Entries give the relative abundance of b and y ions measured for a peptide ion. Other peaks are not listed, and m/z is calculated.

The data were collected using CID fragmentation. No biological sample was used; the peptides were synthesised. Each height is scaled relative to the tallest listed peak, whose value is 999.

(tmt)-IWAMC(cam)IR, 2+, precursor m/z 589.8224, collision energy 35
175.12 60 y(1)+
288.20 30 y(2)+
343.25 350 b(1)+
448.23 40 y(3)+
529.33 170 b(2)+
579.27 90 y(4)+
600.37 250 b(3)+
650.31 230 y(5)+
731.41 300 b(4)+
836.39 999 y(6)+
891.44 330 b(5)+
1004.53 140 b(6)+

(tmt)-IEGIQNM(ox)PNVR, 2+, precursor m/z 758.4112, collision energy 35
274.19 40 y(2)+
343.25 480 b(1)+
388.23 20 y(3)+
472.30 999 b(2)+
485.28 529 y(4)+
522.77 10 y(9)++
529.32 230 b(3)+
587.29 20 y(10)++
632.32 120 y(5)+
642.40 509 b(4)+
746.36 140 y(6)+
770.46 260 b(5)+
874.42 270 y(7)+
884.50 270 b(6)+
987.50 100 y(8)+
1031.54 569 b(7)+
1044.53 619 y(9)+
1173.57 629 y(10)+
1242.64 60 b(9)+
1341.70 170 b(10)+

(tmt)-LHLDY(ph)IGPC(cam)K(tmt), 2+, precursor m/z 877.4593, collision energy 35
343.25 220 b(1)+
376.28 250 y(1)+
480.31 280 b(2)+
532.77 10 b(6)++
536.31 30 y(2)+
561.28 10 b(7)++
581.26 10 y(7)++
593.40 220 b(3)+
633.36 400 y(3)+
637.81 10 y(8)++
689.83 20 b(9)++
690.38 629 y(4)+
706.34 220 y(9)++
708.42 999 b(4)+
803.46 210 y(5)+
951.45 180 b(5)+
1046.49 649 y(6)+
1064.54 290 b(6)+
1121.56 260 b(7)+
1161.52 310 y(7)+
1218.61 10 b(8)+
1274.61 190 y(8)+
1378.64 100 b(9)+
1411.66 210 y(9)+

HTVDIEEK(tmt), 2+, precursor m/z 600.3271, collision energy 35
227.11 100 b(4)++
239.11 599 b(2)+
338.18 90 b(3)+
374.23 10 y(4)++
376.28 460 y(1)+
412.69 20 b(7)++
453.21 340 b(4)+
481.27 110 y(6)++
505.32 619 y(2)+
531.80 100 y(7)++
566.29 440 b(5)+
634.36 749 y(3)+
695.34 140 b(6)+
747.45 559 y(4)+
824.38 120 b(7)+
862.47 609 y(5)+
961.54 999 y(6)+
1062.59 240 y(7)+

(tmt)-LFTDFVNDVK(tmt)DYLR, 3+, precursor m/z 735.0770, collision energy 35
343.25 370 b(1)+
451.27 150 y(3)+
462.28 10 y(5)++
490.32 40 b(2)+
511.81 200 y(6)++
566.29 10 y(4)+
569.33 999 y(7)++
626.35 20 y(8)++
675.88 10 y(9)++
706.40 170 b(4)+
749.42 110 y(10)++
819.47 20 b(10)++
853.47 30 b(5)+
857.45 20 y(12)++
876.98 300 b(11)++
923.55 10 y(5)+
930.99 90 y(13)++
952.53 20 b(6)+
958.51 50 b(12)++
1015.06 50 b(13)++
1022.62 40 y(6)+
1181.60 60 b(8)+

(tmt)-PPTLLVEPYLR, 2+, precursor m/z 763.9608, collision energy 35
525.32 40 b(3)+
548.32 929 y(4)+
638.41 150 b(4)+
677.36 70 y(5)+
751.49 150 b(5)+
776.43 60 y(6)+
850.56 230 b(6)+
889.51 110 y(7)+
979.60 999 b(7)+
1002.60 40 y(8)+
1076.66 10 b(8)+
1103.65 40 y(9)+
1200.70 280 y(10)+
1239.72 70 b(9)+
1352.80 100 b(10)+

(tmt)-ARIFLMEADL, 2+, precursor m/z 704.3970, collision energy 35
415.78 20 b(5)++
481.30 40 b(6)++
545.82 160 b(7)++
581.34 90 b(8)++
638.85 999 b(9)++
717.46 10 b(4)+
830.54 20 b(5)+
961.59 30 b(6)+
1090.63 30 b(7)+
1161.67 20 b(8)+

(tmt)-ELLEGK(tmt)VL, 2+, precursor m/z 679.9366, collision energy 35
231.17 10 y(2)+
359.21 310 b(1)+
444.29 60 y(6)++
472.30 310 b(2)+
564.86 559 b(6)++
585.38 300 b(3)+
588.43 50 y(3)+
614.39 999 b(7)++
645.45 480 y(4)+
714.42 380 b(4)+
771.45 50 b(5)+
774.49 310 y(5)+
887.58 290 y(6)+
1000.66 280 y(7)+

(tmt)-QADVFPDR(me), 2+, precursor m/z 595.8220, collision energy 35
189.13 250 y(1)+
358.23 110 b(1)+
401.21 110 y(3)+
429.27 50 b(2)+
544.29 999 b(3)+
548.28 40 y(4)+
643.36 260 b(4)+
647.35 779 y(5)+
762.38 130 y(6)+
790.43 440 b(5)+
833.42 260 y(7)+
887.48 70 b(6)+
1002.51 899 b(7)+